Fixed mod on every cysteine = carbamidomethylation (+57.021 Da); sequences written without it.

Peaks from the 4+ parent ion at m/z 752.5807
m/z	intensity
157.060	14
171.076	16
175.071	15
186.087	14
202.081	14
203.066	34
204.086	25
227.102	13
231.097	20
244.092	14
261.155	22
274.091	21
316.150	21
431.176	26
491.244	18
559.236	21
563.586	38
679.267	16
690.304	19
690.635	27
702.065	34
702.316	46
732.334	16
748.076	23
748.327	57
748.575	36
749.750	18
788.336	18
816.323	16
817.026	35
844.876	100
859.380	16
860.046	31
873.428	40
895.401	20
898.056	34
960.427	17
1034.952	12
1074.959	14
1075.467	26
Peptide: SDLDQSNVTEETPEGEEHHPVADTENK - good
Molecular formula: C122H187N35O54
Theoretical neutral mass: 3006.2963 Da
Precursor error: -0.9 ppm
Bond coverage: 11 of 26
Observed mass: 3006.294 Da
Residues whose order the peaks leave open: S1-D2, S6-V8, P13-H19, P20-D23, T24-E25, N26-K27
Ions assigned:
261.155: y2
491.244: y4
873.428: y8
844.876: y15++
563.586: y15+++
895.401: y16++
1074.959: y19++
817.026: y22+++
898.056: y24+++
702.065: y25++++
203.066: b2
316.150: b3
431.176: b4
559.236: b5
859.380: b8
960.427: b9
175.071: a2
748.076: parent-H2O++++
748.327: parent-NH3++++
202.081: internal SN
227.102: internal PE
231.097: internal TE
244.092: internal DQ
679.267: internal PEGEEH
702.316: y25++++ M+1
748.575: parent-NH3++++ M+1
1075.467: y19++ M+1

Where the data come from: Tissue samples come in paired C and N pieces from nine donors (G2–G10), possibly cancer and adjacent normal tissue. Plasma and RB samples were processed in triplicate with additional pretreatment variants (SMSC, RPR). Protein digestion was performed with trypsin. Peptide fragmentation: HCD.